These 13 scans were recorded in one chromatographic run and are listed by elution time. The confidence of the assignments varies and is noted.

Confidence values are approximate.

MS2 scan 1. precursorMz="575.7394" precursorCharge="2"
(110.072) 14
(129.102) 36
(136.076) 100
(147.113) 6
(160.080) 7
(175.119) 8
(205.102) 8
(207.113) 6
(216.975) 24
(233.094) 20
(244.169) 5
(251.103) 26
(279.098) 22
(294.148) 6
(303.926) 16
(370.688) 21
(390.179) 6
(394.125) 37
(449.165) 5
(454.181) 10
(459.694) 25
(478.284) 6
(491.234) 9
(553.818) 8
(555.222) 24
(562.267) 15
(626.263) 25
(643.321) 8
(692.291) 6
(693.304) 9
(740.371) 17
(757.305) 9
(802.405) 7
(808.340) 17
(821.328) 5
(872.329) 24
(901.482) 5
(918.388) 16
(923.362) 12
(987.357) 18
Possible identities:
1) MTPEDASEDR [90%]
From protein: Processing of 1, ribonuclease P/MRP family, (S. cerevisiae) (Pop1, Q8K205)
Explained peaks: 175.119 (y1) | 205.102 (a2) | 233.094 (b2) | 459.694 (y8²⁺) | 692.291 (y6) | 821.328 (y7) | 918.388 (y8)
Apparently also in the isolation window: YDDMATC(+57.02)M(+15.99)K (2+), giving 147.113 (y1) | 279.098 (b2) | 294.148 (y2) | 394.125 (b3) | 454.181 (y3) | 626.263 (y5) | 757.305 (y6) | 872.329 (y7) | 987.357 (y8)

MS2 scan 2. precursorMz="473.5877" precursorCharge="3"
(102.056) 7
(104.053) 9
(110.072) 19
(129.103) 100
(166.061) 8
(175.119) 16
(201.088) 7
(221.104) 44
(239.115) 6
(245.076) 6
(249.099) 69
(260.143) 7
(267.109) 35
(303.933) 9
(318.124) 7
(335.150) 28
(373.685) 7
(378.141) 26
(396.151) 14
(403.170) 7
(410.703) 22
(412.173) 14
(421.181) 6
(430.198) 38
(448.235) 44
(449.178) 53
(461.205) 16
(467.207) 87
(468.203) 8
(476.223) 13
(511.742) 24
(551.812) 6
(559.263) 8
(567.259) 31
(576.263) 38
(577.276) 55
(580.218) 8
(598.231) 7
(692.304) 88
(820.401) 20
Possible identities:
1) TGSAPHLTHQTLR [60%]
Explained peaks: 110.072 (Imm-H) | 175.119 (y1) | 551.812 (y9²⁺)
Apparently also in the isolation window: EHEAMKDELC(+57.02)R (3+), giving 267.109 (b2) | 335.150 (y2) | 396.151 (b3) | 448.235 (y3) | 577.276 (y4) | 598.231 (b5) | 692.304 (y5) | 820.401 (y6)

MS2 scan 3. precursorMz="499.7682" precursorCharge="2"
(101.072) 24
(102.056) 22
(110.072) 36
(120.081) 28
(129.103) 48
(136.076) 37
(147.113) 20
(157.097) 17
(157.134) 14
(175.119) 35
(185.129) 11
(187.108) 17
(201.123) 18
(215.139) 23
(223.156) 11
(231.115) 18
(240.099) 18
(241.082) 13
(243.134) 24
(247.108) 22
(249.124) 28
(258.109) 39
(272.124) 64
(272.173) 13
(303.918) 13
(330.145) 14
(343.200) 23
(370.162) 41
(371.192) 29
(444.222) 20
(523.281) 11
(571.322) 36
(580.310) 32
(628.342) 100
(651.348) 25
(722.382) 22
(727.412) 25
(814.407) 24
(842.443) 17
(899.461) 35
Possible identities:
1) VGDVGPLGER [99%]
From protein: Collagen type V alpha 3 chain (Col5a3, Q9JLI2)
Explained peaks: 102.056 (Imm-E) | 129.103 (a2) | 157.097 (b2) | 175.119 (y1) | 272.124 (b3) | 343.200 (a4) | 371.192 (b4) | 571.322 (y5) | 628.342 (y6) | 727.412 (y7) | 842.443 (y8) | 899.461 (y9)

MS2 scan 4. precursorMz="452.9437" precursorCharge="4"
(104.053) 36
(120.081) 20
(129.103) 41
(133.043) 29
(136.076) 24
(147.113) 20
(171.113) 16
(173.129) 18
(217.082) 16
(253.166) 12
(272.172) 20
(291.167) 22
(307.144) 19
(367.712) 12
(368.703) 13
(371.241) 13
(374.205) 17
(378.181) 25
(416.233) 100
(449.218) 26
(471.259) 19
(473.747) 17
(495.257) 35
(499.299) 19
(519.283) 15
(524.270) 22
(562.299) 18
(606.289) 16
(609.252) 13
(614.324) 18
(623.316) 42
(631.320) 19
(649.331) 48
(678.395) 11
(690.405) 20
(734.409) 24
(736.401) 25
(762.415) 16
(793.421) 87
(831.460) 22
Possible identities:
1) MTWHVHC(+57.02)FTC(+57.02)AAC(+57.02)K [90%]
From protein: PDZ and LIM domain protein 7 (Pdlim7, Q3TJD7)
Explained peaks: 104.053 (Imm-M) | 120.081 (Imm-F) | 129.103 (y1-H2O) | 133.043 (Imm-C(cam)) | 147.113 (y1) | 307.144 (y2) | 378.181 (y3) | 449.218 (y4) | 609.252 (y5)
Apparently also in the isolation window: LGIQSFNK (2+), giving 171.113 (b2) | 495.257 (y4) | 623.316 (y5) | 736.401 (y6) | 793.421 (y7)

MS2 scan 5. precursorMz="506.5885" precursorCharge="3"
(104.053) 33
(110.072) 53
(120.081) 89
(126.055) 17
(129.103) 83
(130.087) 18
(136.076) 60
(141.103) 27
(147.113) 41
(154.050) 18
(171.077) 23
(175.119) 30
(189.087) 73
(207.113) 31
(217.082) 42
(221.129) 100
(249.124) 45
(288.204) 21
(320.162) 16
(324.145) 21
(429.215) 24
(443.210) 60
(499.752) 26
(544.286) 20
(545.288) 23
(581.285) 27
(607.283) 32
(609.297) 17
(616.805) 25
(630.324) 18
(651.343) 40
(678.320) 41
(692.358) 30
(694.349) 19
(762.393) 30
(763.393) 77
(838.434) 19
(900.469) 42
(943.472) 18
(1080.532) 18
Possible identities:
1) SESTFKNTEISFK [90%]
From protein: Fatty acid-binding protein, adipocyte (Fabp4, P04117)
Explained peaks: 120.081 (Imm-F) | 129.103 (y1-H2O) | 130.087 (y1-NH3) | 147.113 (y1) | 189.087 (a2) | 217.082 (b2) | 651.343 (y11²⁺) | 838.434 (y7)

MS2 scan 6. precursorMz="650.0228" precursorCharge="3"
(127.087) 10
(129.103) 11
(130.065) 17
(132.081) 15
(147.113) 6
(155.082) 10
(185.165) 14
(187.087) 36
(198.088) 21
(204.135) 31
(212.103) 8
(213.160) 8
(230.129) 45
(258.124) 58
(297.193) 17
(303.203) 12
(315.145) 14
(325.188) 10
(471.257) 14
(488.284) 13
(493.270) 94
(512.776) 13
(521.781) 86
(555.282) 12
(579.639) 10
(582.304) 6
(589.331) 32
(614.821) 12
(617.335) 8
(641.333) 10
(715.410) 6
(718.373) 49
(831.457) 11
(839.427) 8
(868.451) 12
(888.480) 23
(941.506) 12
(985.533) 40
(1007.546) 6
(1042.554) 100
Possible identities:
1) VLTEKELGHPEIGDAIAR [60%]
Explained peaks: 185.165 (a2) | 213.160 (b2) | 471.257 (y9²⁺) | 715.410 (y7) | 868.451 (y16²⁺) | 941.506 (y9) | 1007.546 (b9)
Apparently also in the isolation window: AWGPGLETGQVGK (2+), giving 147.113 (y1) | 204.135 (y2) | 258.124 (b2) | 303.203 (y3) | 315.145 (b3) | 488.284 (y5) | 582.304 (b6) | 589.331 (y6) | 718.373 (y7) | 831.457 (y8) | 888.480 (y9) | 985.533 (y10) | 1042.554 (y11)

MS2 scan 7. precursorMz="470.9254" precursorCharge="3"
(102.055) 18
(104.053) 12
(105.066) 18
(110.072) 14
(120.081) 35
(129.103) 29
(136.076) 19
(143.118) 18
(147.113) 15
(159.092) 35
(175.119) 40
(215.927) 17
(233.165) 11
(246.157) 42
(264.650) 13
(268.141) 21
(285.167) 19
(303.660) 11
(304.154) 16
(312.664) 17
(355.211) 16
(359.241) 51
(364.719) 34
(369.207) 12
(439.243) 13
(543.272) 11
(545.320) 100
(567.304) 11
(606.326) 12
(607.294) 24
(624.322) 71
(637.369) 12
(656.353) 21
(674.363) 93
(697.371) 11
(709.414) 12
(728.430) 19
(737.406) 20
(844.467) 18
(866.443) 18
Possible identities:
1) QRPGQGLEWIAR [99%]
Explained peaks: 102.055 (Imm-E) | 159.092 (Imm-W) | 175.119 (y1) | 246.157 (y2) | 264.650 (y4-NH3²⁺) | 268.141 (b2-NH3) | 285.167 (b2) | 303.660 (b6-H2O²⁺) | 304.154 (b6-NH3²⁺) | 312.664 (b6²⁺) | 359.241 (y3) | 369.207 (b7²⁺) | 439.243 (b4) | 545.320 (y4) | 567.304 (b5) | 607.294 (b6-NH3) | 624.322 (b6) | 656.353 (y5-H2O) | 674.363 (y5) | 709.414 (a7) | 737.406 (b7) | 844.467 (y7) | 866.443 (b8)

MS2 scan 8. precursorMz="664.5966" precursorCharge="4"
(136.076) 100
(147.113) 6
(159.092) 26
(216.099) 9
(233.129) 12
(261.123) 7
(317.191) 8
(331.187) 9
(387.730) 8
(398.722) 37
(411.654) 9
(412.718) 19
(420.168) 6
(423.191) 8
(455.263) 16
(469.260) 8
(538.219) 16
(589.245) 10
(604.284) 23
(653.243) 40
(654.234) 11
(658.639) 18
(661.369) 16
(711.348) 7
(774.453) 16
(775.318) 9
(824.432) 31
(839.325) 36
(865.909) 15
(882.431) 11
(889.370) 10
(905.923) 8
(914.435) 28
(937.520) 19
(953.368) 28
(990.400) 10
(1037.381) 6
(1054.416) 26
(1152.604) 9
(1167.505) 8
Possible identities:
1) MGATIVLQM(+15.99)VC(+57.02)LVNAELYPTFIR [40%]
2) M(+15.99)GATIVLQMVC(+57.02)LVNAELYPTFIR [15%]
Explained peaks under the best match: 136.076 (Imm-Y) | 317.191 (y5²⁺) | 398.722 (y6²⁺) | 455.263 (y7²⁺)

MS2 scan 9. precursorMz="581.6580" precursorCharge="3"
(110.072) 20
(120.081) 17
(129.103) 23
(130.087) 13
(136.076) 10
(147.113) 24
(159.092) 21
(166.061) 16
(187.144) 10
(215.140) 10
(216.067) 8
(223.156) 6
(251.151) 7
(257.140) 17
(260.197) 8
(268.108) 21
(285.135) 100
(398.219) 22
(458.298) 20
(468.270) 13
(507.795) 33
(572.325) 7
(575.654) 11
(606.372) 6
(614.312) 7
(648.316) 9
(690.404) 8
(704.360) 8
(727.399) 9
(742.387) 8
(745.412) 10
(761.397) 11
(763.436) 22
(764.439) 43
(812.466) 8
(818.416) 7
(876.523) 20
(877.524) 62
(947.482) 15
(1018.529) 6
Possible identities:
1) DRFQLGTLSHTLNIK [90%]
From protein: AP-3 complex subunit beta-1 (Ap3b1, Q9Z1T1)
Explained peaks: 110.072 (Imm-H) | 120.081 (Imm-F) | 129.103 (y1-H2O) | 130.087 (y1-NH3) | 147.113 (y1) | 260.197 (y2) | 398.219 (y7-NH3²⁺) | 575.654 (precursor-H2O³⁺) | 742.387 (b13²⁺) | 812.466 (y7) | 818.416 (b7) | 1018.529 (b9)

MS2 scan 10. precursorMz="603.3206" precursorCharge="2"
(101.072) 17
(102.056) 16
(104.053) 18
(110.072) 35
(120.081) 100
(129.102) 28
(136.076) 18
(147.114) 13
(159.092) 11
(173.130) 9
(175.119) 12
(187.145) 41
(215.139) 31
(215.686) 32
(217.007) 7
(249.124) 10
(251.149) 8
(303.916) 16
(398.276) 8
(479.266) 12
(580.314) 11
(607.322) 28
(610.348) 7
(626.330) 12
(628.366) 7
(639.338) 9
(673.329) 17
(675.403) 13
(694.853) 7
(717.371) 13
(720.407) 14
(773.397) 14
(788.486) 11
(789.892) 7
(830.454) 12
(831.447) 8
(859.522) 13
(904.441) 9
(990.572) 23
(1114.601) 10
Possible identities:
1) ILHDFYIER [90%]
From protein: RNA polymerase II-associated protein 3 (Rpap3, Q9D706)
Explained peaks: 102.056 (Imm-E) | 110.072 (Imm-H) | 120.081 (Imm-F) | 136.076 (Imm-Y) | 175.119 (y1) | 479.266 (b4) | 580.314 (y4) | 626.330 (b5)

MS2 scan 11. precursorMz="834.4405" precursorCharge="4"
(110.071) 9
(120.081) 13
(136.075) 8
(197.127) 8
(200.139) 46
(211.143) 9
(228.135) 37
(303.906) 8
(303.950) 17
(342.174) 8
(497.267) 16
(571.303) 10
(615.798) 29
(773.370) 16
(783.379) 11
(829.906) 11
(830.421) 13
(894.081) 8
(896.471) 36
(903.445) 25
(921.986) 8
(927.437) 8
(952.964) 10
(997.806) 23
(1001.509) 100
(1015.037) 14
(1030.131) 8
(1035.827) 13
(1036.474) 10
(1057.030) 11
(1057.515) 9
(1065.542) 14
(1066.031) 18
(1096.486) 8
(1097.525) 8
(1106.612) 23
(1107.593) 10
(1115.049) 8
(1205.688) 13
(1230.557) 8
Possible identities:
1) KLEAEPDLPLVQPVFITVDPERDDVAAMAR [90%]
From protein: Protein SCO2 homolog, mitochondrial (Sco2, Q8VCL2)
Explained peaks: 120.081 (Imm-F) | 197.127 (internal-PV) | 200.139 (internal-VQ-CO) | 211.143 (internal-LP) | 228.135 (internal-VQ) | 497.267 (b9²⁺) | 571.303 (b5) | 615.798 (y11²⁺) | 773.370 (y14²⁺) | 783.379 (b7) | 829.906 (y15²⁺) | 896.471 (b8) | 903.445 (y16²⁺) | 952.964 (y17²⁺) | 1001.509 (y18²⁺) | 1057.030 (y19-NH3²⁺) | 1065.542 (y19²⁺) | 1106.612 (b10) | 1115.049 (y20²⁺) | 1205.688 (b11)

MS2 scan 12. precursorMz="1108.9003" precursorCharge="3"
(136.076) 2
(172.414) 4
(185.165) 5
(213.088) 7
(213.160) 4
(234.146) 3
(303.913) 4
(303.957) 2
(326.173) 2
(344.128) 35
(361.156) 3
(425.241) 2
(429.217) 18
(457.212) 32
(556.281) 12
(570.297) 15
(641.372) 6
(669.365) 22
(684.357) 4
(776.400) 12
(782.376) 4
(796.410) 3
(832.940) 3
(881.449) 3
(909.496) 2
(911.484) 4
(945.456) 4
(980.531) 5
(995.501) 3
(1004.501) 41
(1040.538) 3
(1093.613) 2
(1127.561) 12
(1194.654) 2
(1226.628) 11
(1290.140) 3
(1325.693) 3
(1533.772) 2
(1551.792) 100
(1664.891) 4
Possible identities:
1) FPLYNLGFGNNLNYNFLETLALENHGLAR [60%]
Explained peaks: 136.076 (Imm-Y) | 796.410 (y7) | 909.496 (y8) | 980.531 (y9) | 1093.613 (y10) | 1194.654 (y11)

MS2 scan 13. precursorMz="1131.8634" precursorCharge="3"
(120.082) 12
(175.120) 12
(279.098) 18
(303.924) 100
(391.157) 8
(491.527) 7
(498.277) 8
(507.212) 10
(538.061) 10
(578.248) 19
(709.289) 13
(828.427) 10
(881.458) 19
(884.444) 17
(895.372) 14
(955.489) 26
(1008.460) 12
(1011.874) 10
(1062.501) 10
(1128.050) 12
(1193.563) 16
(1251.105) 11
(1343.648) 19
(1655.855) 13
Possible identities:
1) DYVEAMWLMLQNDEPEDFVIATGEVHSVR [90%]
From protein: GDP-mannose 4,6 dehydratase (Gmds, Q8K0C9)
Explained peaks: 120.082 (Imm-F) | 175.120 (y1) | 279.098 (b2) | 498.277 (y4) | 507.212 (b4) | 578.248 (b5) | 709.289 (b6) | 828.427 (y15²⁺) | 884.444 (y8) | 895.372 (b7) | 955.489 (y9) | 1008.460 (b8) | 1062.501 (y19-H2O²⁺) | 1128.050 (y20²⁺) | 1193.563 (y21²⁺) | 1655.855 (y15)

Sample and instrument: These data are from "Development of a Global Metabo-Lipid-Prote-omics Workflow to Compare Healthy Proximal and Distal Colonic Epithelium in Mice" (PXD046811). The material is from Mus musculus. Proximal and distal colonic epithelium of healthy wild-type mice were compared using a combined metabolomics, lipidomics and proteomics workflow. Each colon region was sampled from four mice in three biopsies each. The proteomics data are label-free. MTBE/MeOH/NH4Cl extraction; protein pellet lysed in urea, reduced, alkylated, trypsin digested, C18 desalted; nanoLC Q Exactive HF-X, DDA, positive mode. Sample conditions: genotype: wild type; health: healthy. The protease used was trypsin. Acquisition: HCD on Q Exactive HF-X.